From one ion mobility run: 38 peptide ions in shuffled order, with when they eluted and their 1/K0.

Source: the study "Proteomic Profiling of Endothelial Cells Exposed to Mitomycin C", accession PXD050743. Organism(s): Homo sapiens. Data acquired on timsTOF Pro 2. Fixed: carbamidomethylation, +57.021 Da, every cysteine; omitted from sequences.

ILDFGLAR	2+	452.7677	40.0	0.820
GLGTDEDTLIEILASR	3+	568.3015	59.6	0.832
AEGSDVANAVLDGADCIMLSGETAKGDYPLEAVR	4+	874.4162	58.7	1.042
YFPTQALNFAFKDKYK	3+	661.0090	44.8	0.908
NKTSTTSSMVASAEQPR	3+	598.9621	12.0	0.891
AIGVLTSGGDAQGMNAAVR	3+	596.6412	31.2	0.904
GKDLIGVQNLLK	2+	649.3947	38.9	0.952
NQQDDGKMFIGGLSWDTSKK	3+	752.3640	37.4	1.034
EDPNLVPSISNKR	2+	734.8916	21.8	1.008
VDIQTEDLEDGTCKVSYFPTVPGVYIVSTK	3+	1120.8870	55.5	1.124
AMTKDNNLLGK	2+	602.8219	12.9	0.932
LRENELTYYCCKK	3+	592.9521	14.8	0.883
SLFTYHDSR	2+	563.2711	17.8	0.908
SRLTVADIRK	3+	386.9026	12.6	0.695
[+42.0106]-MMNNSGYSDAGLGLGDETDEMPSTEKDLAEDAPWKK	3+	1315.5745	51.2	1.152
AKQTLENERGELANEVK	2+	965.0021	14.6	1.120
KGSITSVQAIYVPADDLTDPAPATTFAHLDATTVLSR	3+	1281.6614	56.4	1.245
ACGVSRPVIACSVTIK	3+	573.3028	26.0	0.886
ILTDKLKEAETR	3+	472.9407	16.2	0.771
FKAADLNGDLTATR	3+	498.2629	24.2	0.790
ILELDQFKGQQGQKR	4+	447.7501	23.0	0.791
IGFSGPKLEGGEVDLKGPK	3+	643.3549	32.1	0.967
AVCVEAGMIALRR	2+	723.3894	32.2	1.058
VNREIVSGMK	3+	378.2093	11.8	0.693
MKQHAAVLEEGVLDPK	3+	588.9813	22.8	0.857
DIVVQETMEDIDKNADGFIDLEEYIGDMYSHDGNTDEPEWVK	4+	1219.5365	62.6	1.037
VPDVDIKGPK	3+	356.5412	16.8	0.721
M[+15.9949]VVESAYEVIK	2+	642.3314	27.8	0.962
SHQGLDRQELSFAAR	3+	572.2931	19.7	0.830
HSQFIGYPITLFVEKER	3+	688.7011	51.6	0.987
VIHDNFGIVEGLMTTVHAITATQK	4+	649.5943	61.1	0.907
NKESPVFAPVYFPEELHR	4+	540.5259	45.2	0.854
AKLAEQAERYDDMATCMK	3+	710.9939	21.8	0.885
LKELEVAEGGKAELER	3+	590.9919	20.3	0.912
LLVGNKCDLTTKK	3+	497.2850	13.6	0.794
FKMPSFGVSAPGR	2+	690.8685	37.9	1.000
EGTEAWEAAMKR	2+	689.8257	20.8	0.982
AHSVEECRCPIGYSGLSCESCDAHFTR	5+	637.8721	23.5	0.915